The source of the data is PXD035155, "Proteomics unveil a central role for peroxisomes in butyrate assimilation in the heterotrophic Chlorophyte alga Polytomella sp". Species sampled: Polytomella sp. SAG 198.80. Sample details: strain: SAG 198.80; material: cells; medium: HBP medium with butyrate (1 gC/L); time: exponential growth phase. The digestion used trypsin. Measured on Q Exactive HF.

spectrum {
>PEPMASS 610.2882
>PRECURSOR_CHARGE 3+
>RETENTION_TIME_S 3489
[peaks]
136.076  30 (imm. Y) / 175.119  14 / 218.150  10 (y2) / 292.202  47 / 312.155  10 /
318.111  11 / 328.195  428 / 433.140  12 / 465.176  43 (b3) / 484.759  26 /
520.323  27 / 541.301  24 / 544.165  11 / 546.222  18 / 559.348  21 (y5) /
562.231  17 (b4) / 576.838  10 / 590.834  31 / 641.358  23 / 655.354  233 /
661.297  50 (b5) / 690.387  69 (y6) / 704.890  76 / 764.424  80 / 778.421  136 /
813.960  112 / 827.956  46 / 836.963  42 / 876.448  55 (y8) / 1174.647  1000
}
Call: YWDPVYEDAMDLIAK [0.90]
Elemental formula: C85H121N17O26S; Theoretical neutral mass: 1827.8389 Da; Intensity explained: 11%; Bonds covered: 7 of 14; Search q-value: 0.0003; Observed mass: 1827.843 Da; Residues whose order the peaks leave open: Y1-D3, Y6-E7, D8-A9, D11-I13, A14-K15